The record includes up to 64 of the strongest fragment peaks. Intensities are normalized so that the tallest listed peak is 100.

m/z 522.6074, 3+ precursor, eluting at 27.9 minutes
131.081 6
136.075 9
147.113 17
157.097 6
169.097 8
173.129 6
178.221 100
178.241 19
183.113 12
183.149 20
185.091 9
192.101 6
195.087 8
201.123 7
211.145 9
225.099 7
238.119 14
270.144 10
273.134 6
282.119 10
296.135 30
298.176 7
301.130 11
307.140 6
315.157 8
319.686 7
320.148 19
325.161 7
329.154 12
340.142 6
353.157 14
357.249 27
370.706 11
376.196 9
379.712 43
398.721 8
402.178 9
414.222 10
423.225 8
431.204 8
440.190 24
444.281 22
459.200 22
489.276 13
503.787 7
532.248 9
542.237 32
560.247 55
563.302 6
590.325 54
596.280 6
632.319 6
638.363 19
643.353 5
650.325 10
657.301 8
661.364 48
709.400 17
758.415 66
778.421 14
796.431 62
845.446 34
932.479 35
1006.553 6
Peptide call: TGHYTPISAGHSPLK
Chance of being right: 99%
Elemental formula: C70H108N20O21
Monoisotopic mass: 1564.7998 Da
Explained intensity: 40%
Cleavages seen: 10 of 14
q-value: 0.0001
Labelled peaks:
- 131.081: a2
- 136.075: immonium Y
- 147.113: y1
- 282.119: internal GHS
- 296.135: b3
- 298.176: internal PIS
- 319.686: y6 2+
- 320.148: b6-H2O 2+
- 329.154: b6 2+
- 353.157: internal SAGH
- 357.249: y3
- 398.721: y8 2+
- 402.178: internal HYT
- 431.204: a4
- 444.281: y4
- 459.200: b4
- 503.787: y10 2+
- 532.248: a5
- 542.237: b5-H2O
- 560.247: b5
- 596.280: b12-H2O 2+
- 638.363: y6
- 657.301: b6
- 709.400: y7
- 778.421: y8-H2O
- 796.431: y8
Probably mixed in: LSSPATLNSR, charge 2, m/z 523.29; its peaks: b2 201.123, y3 376.196, y4 489.276, y5 590.325, y6 661.364, y7 758.415, y8 845.446, y9 932.479

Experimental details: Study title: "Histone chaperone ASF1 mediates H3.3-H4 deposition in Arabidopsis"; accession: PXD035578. The sample was prepared from Arabidopsis thaliana. The study asks whether the Arabidopsis histone chaperone ASF1 works with the HIRA (H3.3) or CAF-1 (H3.1) deposition pathway. Immunoprecipitation-mass spectrometry of tagged ASF1A and ASF1B from inflorescences identified interacting proteins, alongside genetic, chromatin and transcriptomic analyses of asf1 mutants. Recorded for this sample: strain: Col-0; method: IP-MS, 140 min gradient, Orbitrap. Protein digestion was performed with trypsin. Precursors were fragmented using HCD.